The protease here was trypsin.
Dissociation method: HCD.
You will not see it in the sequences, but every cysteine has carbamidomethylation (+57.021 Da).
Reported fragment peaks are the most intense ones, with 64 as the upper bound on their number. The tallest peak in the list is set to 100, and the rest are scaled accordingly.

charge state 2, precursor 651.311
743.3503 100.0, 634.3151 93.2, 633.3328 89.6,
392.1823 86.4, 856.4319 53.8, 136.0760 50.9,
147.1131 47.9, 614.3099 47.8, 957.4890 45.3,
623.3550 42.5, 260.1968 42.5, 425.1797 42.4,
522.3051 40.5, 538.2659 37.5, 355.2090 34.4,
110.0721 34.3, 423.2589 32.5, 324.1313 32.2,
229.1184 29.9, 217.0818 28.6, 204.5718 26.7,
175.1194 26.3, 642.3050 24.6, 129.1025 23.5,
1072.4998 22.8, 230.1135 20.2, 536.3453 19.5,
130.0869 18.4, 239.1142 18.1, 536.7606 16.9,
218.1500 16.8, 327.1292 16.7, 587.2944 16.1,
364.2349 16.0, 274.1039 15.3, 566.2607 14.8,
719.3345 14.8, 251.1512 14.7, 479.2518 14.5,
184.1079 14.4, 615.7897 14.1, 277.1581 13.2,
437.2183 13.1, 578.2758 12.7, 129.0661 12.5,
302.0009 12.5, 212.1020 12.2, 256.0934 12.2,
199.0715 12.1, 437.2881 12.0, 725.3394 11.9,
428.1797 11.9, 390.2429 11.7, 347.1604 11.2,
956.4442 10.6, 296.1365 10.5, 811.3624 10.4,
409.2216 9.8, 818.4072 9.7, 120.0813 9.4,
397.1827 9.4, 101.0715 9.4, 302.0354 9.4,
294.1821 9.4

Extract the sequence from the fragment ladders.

The 2+ precursor at m/z 651.311 corresponds to a neutral mass of 1300.607 Da.

y ladder as read from the C-terminus, with water plus a proton (19.018) as the base:
y1 147.1131: +128.0953 = K
y2 218.1500: +71.0369 = A
y3 355.2090: +137.0590 = H
y5 614.3099: +259.1009 = tentatively C(+57.02) + V, or M + Q, order unknown
y6 743.3503: +129.0404 = E
y7 856.4319: +113.0816 = L/I
y8 957.4890: +101.0571 = T
y9 1072.4998: +115.0108 = D
From the final y ion to the whole peptide (MH+): 229.11 = tentatively Q + T, order unknown

b ladder (N-terminus first), start = proton (1.007):
b(n) 129.0661: +128.0588 = tentatively Q, or A + G, order unknown
b(n) 230.1135: +101.0474 = T

The steps fix [128.0588 Da]TDTLE[259.1009 Da]HAK, where a mass stands for residues that they leave open. L = Leu or Ile.

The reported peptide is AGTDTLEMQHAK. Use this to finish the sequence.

AG accounts for the 128.0588 gap (calc. 128.059).
MQ accounts for the 259.1009 gap (calc. 259.099).
The whole peptide comes to 1300.608 Da, against 1300.607 measured.

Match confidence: 99%
Peak labels:
| m/z | ion |
|---|---|
| 743.35 | y6 |
| 856.43 | y7 |
| 147.11 | y1 |
| 614.31 | y5 |
| 957.49 | y8 |
| 355.21 | y3 |
| 110.07 | Imm-H |
| 642.31 | precursor-H2O++ |
| 129.10 | y1-H2O |
| 1072.50 | y9 |
| 230.11 | b3 |
| 130.09 | y1-NH3 |
| 536.76 | y9++ |
| 218.15 | y2 |
| 327.13 | b4-H2O |
| 274.10 | int. GTD |
| 479.25 | y8++ |
| 615.79 | y11++ |
| 578.28 | y10-H2O++ |
| 129.07 | b2 |
| 212.10 | b3-H2O |
| 256.09 | int. GTD-H2O |
| 725.34 | y6-H2O |
| 428.18 | b5-H2O |
| 101.07 | a2 |